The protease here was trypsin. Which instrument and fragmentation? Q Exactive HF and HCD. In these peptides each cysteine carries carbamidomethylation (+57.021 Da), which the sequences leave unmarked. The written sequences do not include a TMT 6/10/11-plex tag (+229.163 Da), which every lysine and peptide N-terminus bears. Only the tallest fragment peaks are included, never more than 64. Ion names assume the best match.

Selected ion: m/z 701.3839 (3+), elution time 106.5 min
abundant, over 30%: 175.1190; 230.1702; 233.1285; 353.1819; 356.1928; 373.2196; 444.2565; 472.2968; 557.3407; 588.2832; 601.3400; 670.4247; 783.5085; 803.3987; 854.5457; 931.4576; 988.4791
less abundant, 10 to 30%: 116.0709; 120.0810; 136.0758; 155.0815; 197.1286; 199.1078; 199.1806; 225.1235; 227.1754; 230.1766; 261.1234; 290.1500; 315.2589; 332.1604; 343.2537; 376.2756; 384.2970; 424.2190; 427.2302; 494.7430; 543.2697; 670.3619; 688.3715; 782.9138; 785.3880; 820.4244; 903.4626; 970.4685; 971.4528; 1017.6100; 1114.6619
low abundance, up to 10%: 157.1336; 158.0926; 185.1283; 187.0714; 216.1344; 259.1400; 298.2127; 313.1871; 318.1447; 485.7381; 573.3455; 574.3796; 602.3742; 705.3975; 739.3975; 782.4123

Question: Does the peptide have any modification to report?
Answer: No, none to report.

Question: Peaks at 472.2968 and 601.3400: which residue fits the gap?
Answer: Gap: 129.0432 | Match: glutamate (E) | Residue mass: 129.0426

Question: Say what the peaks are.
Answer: 175.1190 -> y1, 373.2196 -> y3, 444.2565 -> y4, 557.3407 -> y5, 670.4247 -> y6, 783.5085 -> y7, 854.5457 -> y8, 1017.6100 -> y9, 1114.6619 -> y10, 343.2537 -> b1, 472.2968 -> b2, 601.3400 -> b3, 688.3715 -> b4, 803.3987 -> b5, 931.4576 -> b6, 988.4791 -> b7, 158.0926 -> y1-NH3, 259.1400 -> y2-NH3, 356.1928 -> y3-NH3, 427.2302 -> y4-NH3, 670.3619 -> b4-H2O, 785.3880 -> b5-H2O, 970.4685 -> b7-H2O, 971.4528 -> b7-NH3, 315.2589 -> a1, 573.3455 -> a3, 903.4626 -> a6, 155.0815 -> internal-GP, 157.1336 -> internal-AI-CO, 185.1283 -> internal-AI, 199.1078 -> internal-PT, 199.1806 -> internal-II-CO, 227.1754 -> internal-II, 233.1285 -> internal-PY-CO, 261.1234 -> internal-PY, 298.2127 -> internal-AII, 318.1447 -> internal-GPY, 332.1604 -> internal-PYA, 136.0758 -> Y immonium, 230.1702 -> whole tag

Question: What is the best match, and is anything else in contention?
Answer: IEESDQGPYAIILAPTR
ID confidence: 0.99
Other contenders: nothing close

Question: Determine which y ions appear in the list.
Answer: y1, y3, y4, y5, y6, y7, y8, y9 and y10.

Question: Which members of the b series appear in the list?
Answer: b1, b2, b3, b4, b5, b6 and b7.

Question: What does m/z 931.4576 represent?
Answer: At m/z 931.4576: b6, corresponding to the first 6 residues (IEESDQ), charge 1+.

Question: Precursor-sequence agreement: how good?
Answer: The deviation from the calculated m/z of 701.3826 is +1.9 ppm.